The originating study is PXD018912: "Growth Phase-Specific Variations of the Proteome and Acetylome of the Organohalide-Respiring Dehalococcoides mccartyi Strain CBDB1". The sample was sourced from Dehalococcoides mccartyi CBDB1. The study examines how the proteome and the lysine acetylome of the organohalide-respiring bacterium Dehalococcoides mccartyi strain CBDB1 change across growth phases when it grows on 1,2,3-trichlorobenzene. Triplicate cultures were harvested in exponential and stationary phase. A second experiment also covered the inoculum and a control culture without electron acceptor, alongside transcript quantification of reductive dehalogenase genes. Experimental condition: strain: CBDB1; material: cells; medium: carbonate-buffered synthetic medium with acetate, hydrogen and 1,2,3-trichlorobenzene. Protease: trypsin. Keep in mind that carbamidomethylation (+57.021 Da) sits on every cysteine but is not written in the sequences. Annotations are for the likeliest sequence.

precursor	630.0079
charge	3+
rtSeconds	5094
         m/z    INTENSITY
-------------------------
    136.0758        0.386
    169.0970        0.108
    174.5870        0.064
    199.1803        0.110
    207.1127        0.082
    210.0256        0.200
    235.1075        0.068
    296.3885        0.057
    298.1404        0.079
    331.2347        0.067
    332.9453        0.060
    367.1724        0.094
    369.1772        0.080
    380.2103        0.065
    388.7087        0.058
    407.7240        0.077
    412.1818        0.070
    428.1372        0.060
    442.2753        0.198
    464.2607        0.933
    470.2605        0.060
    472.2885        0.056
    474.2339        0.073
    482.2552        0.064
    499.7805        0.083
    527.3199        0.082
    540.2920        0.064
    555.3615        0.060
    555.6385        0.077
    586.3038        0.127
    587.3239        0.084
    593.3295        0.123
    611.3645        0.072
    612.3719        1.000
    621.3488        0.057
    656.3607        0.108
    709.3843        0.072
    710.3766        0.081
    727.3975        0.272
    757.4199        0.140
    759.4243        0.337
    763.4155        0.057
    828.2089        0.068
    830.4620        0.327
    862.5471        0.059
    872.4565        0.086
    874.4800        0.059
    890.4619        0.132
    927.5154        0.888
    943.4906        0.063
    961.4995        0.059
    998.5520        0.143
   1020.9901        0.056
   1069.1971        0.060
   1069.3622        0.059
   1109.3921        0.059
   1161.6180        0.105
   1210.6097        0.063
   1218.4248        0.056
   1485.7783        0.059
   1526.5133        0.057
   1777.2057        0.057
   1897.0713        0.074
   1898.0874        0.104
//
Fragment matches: 331.2347 is y3, 759.4243 is y7, 830.4620 is y8, 927.5154 is y9, 464.2607 is y9++, 998.5520 is y10, 499.7805 is y10++, 1161.6180 is y11, 470.2605 is b4, 656.3607 is b6, 727.3975 is b7, 890.4619 is b8, 961.4995 is b9, 612.3719 is y6-H2O, 709.3843 is b7-H2O, 710.3766 is b7-NH3, 872.4565 is b8-H2O, 943.4906 is b9-H2O, 199.1803 is a2, 169.0970 is int(AP), 207.1127 is int(AY-CO), 235.1075 is int(AY), 298.1404 is int(PAE), 369.1772 is int(APAE), 136.0758 is imm. Y
Assignment: LLDQSVAYAPAEAIDLAK
Reliability: 0.90
PTMs: none
Protein's organism: Dehalococcoides mccartyi
Observed mass: 1887.002 Da
Stretches of unproven order: L1-Q4, S5-V6, E12-D15, L16-K18